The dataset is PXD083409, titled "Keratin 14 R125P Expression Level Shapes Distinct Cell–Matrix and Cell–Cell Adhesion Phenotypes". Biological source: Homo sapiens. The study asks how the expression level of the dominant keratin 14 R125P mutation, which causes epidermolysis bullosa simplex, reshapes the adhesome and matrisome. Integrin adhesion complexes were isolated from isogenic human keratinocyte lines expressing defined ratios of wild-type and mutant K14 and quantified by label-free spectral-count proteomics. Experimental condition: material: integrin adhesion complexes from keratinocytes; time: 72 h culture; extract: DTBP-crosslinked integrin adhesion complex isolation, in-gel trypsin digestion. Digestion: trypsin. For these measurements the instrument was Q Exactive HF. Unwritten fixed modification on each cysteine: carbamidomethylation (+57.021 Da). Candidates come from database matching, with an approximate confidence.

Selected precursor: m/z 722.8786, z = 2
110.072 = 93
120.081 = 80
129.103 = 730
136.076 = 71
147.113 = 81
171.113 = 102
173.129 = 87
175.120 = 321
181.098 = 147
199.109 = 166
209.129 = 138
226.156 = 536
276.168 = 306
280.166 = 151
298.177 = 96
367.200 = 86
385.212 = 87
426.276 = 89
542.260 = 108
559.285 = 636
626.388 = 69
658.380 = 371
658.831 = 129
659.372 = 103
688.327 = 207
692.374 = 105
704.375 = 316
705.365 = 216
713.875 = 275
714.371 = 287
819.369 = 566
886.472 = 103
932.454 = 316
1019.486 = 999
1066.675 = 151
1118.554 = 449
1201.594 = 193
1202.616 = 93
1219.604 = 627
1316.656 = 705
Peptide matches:
1) KPTVSIMEPGETR, confident, 99%
Calculated monoisotopic mass: 1443.7392 Da | Precursor neutral mass: 1443.743 Da
Peak annotations: 1019.49 y9 | 1316.66 y12 | 559.29 y5 | 1219.60 y11 | 819.37 y7 | 226.16 b2 | 1118.55 y10 | 175.12 y1 | 932.45 y8 | 276.17 y2 | 714.37 precursor-NH3++ | 713.88 precursor-H2O++ | 688.33 y6 | 1201.59 y11-H2O | 199.11 internal PT | 280.17 internal PTV-H2O | 181.10 internal PT-H2O | 209.13 b2-NH3 | 658.83 y12++ | 542.26 y5-NH3 | 886.47 b8 | 171.11 internal PT-CO | 298.18 internal PTV | 426.28 b4 | 385.21 internal PTVS | 626.39 b6